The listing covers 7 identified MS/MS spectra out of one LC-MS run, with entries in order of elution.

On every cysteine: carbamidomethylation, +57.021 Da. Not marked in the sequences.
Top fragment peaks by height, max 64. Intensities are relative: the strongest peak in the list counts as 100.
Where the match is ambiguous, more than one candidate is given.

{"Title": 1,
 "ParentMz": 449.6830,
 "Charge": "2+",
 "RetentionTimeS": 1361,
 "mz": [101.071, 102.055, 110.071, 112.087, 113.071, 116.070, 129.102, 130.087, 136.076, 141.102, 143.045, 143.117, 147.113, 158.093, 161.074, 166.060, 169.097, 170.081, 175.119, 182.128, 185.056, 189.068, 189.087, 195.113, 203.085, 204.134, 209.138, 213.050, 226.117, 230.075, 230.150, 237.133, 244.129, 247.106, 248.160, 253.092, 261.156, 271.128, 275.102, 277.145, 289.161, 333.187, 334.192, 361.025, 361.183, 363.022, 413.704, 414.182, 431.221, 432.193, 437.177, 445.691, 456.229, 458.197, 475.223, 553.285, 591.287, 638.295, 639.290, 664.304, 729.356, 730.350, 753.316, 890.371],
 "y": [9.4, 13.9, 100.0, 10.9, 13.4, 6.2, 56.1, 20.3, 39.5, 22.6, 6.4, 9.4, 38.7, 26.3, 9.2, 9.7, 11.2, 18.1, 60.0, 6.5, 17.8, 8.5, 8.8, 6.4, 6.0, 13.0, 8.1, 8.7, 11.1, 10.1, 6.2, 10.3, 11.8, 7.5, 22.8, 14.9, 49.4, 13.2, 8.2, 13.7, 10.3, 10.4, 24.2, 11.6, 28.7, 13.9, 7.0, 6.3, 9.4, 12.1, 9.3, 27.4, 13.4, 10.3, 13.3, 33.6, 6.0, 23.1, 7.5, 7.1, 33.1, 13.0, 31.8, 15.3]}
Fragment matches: y1 +K (147.113), y2 +G (204.134), y3 +G (261.156), y6 +CGL (591.287), y1-18 (129.102), y1-17 (130.087), y3-17 (244.129)
Putative peptide: M[+15.9949]CCGLGGK [0.90]
Modifications: oxidation on M1
Further peaks fit a co-eluting peptide: DNQVHDYNGER (3+, m/z 449.53): y1 (175.119), b2 (230.075), y3 (361.183), y4 (475.223), y6 (753.316), y7 (890.371)

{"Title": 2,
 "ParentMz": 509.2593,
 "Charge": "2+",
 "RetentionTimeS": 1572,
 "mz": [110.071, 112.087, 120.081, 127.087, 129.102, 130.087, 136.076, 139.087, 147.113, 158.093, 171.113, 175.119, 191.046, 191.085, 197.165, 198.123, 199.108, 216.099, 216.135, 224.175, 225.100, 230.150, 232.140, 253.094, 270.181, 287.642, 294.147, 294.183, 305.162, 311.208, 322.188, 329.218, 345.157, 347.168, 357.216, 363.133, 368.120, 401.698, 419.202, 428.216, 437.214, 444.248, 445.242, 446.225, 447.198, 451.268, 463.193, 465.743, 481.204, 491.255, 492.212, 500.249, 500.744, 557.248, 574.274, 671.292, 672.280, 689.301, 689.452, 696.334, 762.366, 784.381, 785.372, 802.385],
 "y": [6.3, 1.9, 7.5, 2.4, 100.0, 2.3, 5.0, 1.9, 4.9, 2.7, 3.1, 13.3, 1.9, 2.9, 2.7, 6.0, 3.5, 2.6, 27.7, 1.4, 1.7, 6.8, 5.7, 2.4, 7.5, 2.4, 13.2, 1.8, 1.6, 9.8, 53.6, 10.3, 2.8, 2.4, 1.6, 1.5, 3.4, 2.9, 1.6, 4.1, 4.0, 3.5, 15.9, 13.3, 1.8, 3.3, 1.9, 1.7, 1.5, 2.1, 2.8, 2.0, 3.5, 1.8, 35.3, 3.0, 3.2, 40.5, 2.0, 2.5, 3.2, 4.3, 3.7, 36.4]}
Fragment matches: y1 +R (175.119), y2 +F (322.188), y3 +D (437.214), y4 +H (574.274), y4^2+ (287.642), y5 +D (689.301), y5^2+ (345.157), y6 +L (802.385), y6^2+ (401.698), y7^2+ +K (465.743), b2 +SK (216.135), b3 +L (329.218), b4 +D (444.248), b6 +HD (696.334), y1-17 (158.093), y2-17 (305.162), y3-18 (419.202), y4-17 (557.248), y5-18 (671.292), y5-17 (672.280), y6-18 (784.381), b2-18 (198.123), b2-17 (199.108), b3-18 (311.208), parent-18^2+ (500.249), parent-17^2+ (500.744), int DH-28 (225.100), int DH (253.094), int KLD (357.216), int DHD (368.120), int LDHD (481.204), imm. H (110.071), imm. R-17 (112.087), imm. F (120.081)
Putative peptide: SKLDHDFR [0.99]
Modifications: none

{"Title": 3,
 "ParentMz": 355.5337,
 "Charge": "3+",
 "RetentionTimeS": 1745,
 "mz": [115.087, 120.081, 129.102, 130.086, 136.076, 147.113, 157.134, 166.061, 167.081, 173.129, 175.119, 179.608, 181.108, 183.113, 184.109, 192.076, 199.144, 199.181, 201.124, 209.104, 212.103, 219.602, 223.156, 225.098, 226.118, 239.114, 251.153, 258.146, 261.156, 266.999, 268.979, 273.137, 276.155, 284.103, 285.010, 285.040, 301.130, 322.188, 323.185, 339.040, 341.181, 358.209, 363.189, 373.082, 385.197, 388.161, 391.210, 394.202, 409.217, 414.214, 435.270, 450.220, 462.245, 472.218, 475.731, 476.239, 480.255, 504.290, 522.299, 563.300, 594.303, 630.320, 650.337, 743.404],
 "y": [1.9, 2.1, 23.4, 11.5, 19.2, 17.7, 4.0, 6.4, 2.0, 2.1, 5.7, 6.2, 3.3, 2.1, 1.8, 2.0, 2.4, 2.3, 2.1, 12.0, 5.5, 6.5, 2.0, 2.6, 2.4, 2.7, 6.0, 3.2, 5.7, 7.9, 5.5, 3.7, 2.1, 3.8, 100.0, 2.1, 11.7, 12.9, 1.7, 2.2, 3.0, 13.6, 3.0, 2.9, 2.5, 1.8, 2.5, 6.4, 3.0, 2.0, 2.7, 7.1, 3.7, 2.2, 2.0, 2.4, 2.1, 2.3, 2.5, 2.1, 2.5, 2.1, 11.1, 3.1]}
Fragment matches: y1 +K (147.113), y2 +N (261.156), y3 +P (358.209), y3^2+ (179.608), y6 +SAN (630.320), y7 +L (743.404), b3 +IAH (322.188), b4 +L (435.270), b5 +S (522.299), y1-18 (129.102), y1-17 (130.086), y3-17 (341.181), b5-18 (504.290), a2 (157.134), int AHLS (409.217)
Putative peptide: IAHLSANPNK [0.99]
Modifications: none
Further peaks fit a co-eluting peptide: LYHSLSSEK (3+, m/z 355.19): y2 (276.155), y3 (363.189), b3 (414.214), y4 (450.220), y5 (563.300), y6 (650.337)

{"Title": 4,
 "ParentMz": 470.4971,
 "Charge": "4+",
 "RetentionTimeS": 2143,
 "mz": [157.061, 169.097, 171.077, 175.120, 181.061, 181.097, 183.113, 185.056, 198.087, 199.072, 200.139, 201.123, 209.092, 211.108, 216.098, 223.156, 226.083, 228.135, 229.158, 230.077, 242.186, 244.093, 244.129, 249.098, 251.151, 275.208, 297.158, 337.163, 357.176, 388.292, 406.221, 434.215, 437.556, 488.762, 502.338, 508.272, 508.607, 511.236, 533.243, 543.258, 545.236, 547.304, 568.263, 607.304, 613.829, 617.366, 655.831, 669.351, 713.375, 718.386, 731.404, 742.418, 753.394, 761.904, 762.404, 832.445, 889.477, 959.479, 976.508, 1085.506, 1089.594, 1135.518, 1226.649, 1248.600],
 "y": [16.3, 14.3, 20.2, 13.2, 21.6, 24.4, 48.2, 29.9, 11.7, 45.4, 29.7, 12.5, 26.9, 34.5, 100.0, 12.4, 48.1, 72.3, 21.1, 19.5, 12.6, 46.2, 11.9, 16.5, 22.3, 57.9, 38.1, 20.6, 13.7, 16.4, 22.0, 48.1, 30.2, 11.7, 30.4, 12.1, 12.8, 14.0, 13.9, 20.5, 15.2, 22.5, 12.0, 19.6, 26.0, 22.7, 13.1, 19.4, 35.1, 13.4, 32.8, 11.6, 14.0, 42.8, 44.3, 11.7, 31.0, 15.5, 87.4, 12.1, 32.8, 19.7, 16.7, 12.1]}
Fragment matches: y2 +KK (275.208), y3 +I (388.292), y4 +N (502.338), y5 +D (617.366), y6 +N (731.404), y7 +T (832.445), y8 +G (889.477), y9 +S (976.508), y9^2+ (488.762), y10 +L (1089.594), y11 +H (1226.649), y11^2+ (613.829), y13^2+ +AQ (713.375), y14^2+ +P (761.904), y14^3+ (508.272), b2 +IN (228.135), b3 +E (357.176), y9-17 (959.479), y12-17^2+ (669.351), y14-17^2+ (753.394), b2-17 (211.108), a2 (200.139), int PA (169.097), int LS-18 (183.113), int TN-18 (198.087), int LS (201.123), int TN (216.098), int HL-28 (223.156), int NE-18 (226.083), int ND (230.077), int IK (242.186), int NE (244.093), int HL (251.151), int PAQ (297.158), int AQH (337.163), int PAQH (434.215), y14^3+ 13C (508.607), y14^2+ 13C (762.404)
Putative peptide: INEPAQHLSGTNDNIKK [0.99]
Modifications: none

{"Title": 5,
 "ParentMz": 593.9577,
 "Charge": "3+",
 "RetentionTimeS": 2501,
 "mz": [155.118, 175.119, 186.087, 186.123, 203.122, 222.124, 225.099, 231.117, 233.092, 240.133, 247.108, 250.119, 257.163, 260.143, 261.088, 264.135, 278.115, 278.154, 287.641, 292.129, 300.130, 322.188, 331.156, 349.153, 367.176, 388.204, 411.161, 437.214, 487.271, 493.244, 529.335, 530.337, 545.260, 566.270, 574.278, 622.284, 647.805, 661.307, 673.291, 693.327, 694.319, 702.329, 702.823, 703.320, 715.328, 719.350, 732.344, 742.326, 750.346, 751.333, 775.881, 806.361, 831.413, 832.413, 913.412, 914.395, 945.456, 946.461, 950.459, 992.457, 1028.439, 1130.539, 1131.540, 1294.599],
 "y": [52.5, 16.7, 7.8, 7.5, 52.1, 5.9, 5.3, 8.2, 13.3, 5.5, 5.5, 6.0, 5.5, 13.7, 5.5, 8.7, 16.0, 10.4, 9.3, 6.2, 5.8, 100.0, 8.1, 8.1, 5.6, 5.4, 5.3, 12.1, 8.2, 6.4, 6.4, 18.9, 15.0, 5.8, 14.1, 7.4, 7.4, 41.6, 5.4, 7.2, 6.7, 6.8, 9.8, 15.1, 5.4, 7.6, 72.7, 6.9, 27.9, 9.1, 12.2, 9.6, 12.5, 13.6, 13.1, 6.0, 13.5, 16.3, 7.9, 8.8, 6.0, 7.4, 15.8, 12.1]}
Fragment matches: y1 +R (175.119), y2 +F (322.188), y3 +D (437.214), y4 +H (574.278), y4^2+ (287.641), y5 +S (661.307), y5^2+ (331.156), y6 +A (732.344), y7 +V (831.413), y8 +N (945.456), y10 +GQ (1130.539), b2 +VM (231.117), b4 +KQ (487.271), y12-18^2+ (702.329), y12-17^2+ (702.823), a2 (203.122), int GQ (186.087), int SH (225.099), int KQ (257.163), int MK (260.143), int QY-28 (264.135), int QY (292.129), int GQN (300.130), int QYG (349.153), int MKQ (388.204), int ASHD (411.161), y12-17^2+ 13C (703.320)
Putative peptide: VMKQYGQNVASHDFR [0.99]
Modifications: none

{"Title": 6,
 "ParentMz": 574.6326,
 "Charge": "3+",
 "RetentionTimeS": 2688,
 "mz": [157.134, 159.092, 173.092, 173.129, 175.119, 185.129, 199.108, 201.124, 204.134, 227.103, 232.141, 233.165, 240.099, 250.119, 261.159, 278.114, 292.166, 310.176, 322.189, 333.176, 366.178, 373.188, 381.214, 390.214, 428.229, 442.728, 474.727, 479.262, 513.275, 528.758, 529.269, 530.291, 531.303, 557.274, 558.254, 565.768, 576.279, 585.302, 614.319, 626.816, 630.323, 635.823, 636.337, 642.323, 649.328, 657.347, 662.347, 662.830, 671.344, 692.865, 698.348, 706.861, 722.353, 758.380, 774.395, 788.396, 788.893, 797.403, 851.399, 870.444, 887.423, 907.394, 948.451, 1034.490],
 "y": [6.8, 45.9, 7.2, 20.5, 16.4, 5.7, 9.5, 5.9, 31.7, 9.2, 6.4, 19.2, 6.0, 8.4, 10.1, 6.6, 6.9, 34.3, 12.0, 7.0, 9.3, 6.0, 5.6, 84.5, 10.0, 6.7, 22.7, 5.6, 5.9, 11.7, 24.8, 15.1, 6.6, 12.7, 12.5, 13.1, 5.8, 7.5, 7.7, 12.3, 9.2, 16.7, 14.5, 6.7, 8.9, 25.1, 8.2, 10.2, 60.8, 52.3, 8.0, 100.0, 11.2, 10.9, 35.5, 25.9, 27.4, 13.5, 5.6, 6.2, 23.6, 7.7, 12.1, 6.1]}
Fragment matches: y2 +YK (310.176), y3 +A (381.214), b4 (513.275), b5 +E (642.323), b8^2+ +REE (528.758), b9^2+ +L (585.302), b10^2+ +T (635.823), b11^2+ +A (671.344), b12^2+ +A (706.861), b13^2+ +Y (788.396), y2-18 (292.166), y13-18^2+ (774.395), b10-18^2+ (626.816), b11-17^2+ (662.830), b12-17^2+ (698.348), b13^2+ 13C (788.893)
Putative peptide: RLENEREELTAAYK [0.99]
Modifications: none

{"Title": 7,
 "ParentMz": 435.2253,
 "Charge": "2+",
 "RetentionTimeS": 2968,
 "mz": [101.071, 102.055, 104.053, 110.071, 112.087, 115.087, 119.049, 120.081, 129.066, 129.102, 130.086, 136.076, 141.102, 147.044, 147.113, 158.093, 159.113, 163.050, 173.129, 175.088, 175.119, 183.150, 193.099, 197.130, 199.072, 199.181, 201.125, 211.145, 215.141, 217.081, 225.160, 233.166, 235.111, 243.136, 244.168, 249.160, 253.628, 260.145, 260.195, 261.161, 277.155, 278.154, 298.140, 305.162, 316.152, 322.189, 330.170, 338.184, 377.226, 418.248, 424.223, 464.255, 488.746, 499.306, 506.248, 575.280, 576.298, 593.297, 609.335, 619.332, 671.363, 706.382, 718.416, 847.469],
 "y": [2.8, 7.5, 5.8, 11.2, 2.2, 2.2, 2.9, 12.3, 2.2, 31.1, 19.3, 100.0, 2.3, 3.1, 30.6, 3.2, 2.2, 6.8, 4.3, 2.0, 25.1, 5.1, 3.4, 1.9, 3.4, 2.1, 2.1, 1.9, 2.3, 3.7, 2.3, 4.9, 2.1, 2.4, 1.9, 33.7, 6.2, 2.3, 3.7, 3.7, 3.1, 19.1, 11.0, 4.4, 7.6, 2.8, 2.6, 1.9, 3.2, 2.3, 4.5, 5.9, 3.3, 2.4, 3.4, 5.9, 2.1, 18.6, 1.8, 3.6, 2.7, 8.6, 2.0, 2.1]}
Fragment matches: y1 +K (147.113), y2 +M (278.154), y3 +V (377.226), y4 +S (464.255), y5 +E (593.297), y6 +I (706.382), b2 +YI (277.155), y1-18 (129.102), y1-17 (130.086), y2-18 (260.145), a2 (249.160), int ES-18 (199.072), int IE-28 (215.141), int ES (217.081), int IE (243.136), int ESV-18 (298.140), int ESV (316.152), imm. E (102.055), imm. M (104.053), imm. Y (136.076)
Putative peptide: YIESVMK [0.99]
Modifications: none

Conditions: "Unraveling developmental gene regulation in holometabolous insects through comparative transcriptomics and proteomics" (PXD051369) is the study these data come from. This sample is of Bombyx mori origin. Experimental condition: material: whole animal; time: egg, freshly laid (white); stage: egg. Protein digestion was performed with trypsin. How were the spectra acquired? On Orbitrap Exploris 480, using HCD.